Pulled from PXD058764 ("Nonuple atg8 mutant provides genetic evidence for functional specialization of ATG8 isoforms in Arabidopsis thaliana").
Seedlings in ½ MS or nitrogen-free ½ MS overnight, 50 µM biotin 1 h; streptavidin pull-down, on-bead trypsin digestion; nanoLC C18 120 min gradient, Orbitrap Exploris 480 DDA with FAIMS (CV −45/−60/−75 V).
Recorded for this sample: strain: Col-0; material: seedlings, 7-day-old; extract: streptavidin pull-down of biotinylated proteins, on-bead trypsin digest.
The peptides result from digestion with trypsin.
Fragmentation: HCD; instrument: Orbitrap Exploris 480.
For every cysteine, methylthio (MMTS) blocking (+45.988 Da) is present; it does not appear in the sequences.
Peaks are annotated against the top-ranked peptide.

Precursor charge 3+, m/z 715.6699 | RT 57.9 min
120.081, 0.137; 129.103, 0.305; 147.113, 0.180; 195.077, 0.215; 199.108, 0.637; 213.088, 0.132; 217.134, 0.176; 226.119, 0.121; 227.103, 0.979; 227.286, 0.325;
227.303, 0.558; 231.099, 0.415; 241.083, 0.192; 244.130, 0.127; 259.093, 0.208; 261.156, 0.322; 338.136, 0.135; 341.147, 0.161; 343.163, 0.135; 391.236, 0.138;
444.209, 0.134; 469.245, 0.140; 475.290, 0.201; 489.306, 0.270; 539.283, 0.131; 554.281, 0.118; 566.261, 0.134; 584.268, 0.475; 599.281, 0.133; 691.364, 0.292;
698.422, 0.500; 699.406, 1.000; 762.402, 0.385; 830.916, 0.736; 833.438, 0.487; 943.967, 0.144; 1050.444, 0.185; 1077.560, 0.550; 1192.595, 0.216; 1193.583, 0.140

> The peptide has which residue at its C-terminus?
Lysine (K).

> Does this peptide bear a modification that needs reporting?
None to report.

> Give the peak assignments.
Imm-F (120.081), y1-18 (129.103), y1 (147.113), internal EP-28 (199.108), internal DP (213.088), internal EP (227.103), a2 (231.099), b2-18 (241.083), y2-17 (244.130), b2 (259.093), y2 (261.156), b3-18 (338.136), internal PEN (341.147), internal PENK (469.245), y4 (475.290), y10^2 (539.283), internal PENKD (584.268), y6 (691.364), y7 (762.402), y15^2 (830.916), y8 (833.438), y17^2 (943.967), b9-18 (1050.444), y10 (1077.560), y11 (1192.595)

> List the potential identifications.
EEPEPENKDPFAASETINK
Confidence: secure, 99%

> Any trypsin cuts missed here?
Count: 1. Location: after K8.

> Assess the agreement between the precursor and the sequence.
Compared with the calculated m/z (715.6709), the error amounts to -1.4 ppm.

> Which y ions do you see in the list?
y1, y2, y4, y6, y7, y8, y10, y11, y15 and y17.

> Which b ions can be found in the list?
b2.